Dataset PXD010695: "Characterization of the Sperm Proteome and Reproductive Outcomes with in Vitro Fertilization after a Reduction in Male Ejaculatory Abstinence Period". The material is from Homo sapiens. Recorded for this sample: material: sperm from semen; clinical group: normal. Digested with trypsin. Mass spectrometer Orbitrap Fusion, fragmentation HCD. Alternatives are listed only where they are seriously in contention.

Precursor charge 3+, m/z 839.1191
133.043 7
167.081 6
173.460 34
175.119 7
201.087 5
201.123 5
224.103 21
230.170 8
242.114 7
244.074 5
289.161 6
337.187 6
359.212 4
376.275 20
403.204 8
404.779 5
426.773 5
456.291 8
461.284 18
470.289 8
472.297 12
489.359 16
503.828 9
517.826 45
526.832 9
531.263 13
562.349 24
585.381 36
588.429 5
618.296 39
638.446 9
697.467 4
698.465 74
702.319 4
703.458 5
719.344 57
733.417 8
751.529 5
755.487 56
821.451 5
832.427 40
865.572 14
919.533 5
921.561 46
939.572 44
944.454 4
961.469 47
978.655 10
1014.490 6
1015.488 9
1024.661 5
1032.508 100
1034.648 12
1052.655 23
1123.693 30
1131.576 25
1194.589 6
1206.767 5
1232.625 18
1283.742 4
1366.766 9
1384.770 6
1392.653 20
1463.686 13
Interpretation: (tmt)-ELLLGPSIAC(cam)TVAELTSQNNR
Confidence: near certain
Chemical formula: C104[13C]4H184N29[15N]O36S
Precursor error: +1.6 ppm
Matched intensity: 73%
Taxon: Homo sapiens
Measured neutral mass: 2514.335 Da
Annotated peaks: 175.12 is y1, 289.16 is y2, 403.20 is y3, 531.26 is y4, 618.30 is y5, 719.34 is y6, 832.43 is y7, 961.47 is y8, 1032.51 is y9, 1131.58 is y10, 1232.63 is y11, 1392.65 is y12, 1463.69 is y13, 359.21 is b1, 472.30 is b2, 585.38 is b3, 698.47 is b4, 755.49 is b5, 939.57 is b7, 1052.66 is b8, 1123.69 is b9, 1384.77 is b11, 702.32 is y6-NH3, 1014.49 is y9-H2O, 1015.49 is y9-NH3, 921.56 is b7-H2O, 1034.65 is b8-H2O, 1366.77 is b11-H2O, 1024.66 is a8, 201.09 is int AE, 201.12 is int SI, 224.10 is int GPS-H2O, 242.11 is int GPS, 133.04 is Imm-C(cam), 230.17 is cleaved tag